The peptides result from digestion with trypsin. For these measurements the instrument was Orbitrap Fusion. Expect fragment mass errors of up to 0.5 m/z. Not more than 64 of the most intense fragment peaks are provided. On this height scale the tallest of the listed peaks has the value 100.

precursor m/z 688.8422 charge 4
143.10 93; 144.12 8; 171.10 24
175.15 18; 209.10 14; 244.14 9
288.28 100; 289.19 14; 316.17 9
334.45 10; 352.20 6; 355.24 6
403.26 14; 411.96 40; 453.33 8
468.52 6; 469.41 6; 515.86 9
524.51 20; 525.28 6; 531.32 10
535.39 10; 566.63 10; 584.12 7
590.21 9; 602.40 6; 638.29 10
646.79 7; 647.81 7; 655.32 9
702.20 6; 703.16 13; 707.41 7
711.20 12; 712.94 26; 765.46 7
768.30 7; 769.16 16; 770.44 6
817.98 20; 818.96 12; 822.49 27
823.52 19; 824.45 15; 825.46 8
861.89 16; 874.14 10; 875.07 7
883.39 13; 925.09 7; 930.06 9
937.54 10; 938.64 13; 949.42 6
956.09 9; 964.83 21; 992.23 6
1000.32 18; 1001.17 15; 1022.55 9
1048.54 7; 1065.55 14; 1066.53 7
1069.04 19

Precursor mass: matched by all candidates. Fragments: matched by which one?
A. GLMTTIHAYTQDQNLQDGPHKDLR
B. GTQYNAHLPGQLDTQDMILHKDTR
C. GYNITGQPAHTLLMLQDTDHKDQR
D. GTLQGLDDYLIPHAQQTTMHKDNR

(A)
Count the b and y ions that match: 24 for A, 8 for B, 2 for C and 4 for D.

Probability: 99%
Fragment matches: 143.10: a(2) | 171.10: b(2) | 175.15: y(1) | 288.28: y(2) | 403.26: y(3) or b(4) | 411.96: y(7) 2+ | 531.32: y(4) | 646.79: y(11) 2+ | 711.20: y(12) 2+ | 712.94: y(18) 3+ | 765.46: y(6) | 768.30: y(13) 2+ | 817.98: y(21) 3+ | 822.49: y(7) | 825.46: b(8) | 874.14: y(15)-H2O 2+ | 883.39: y(15) 2+ | 937.54: y(8) | 964.83: y(16) 2+ | 1000.32: y(17) 2+ | 1048.54: y(9)-NH3 | 1065.55: y(9) | 1066.53: y(9) 13C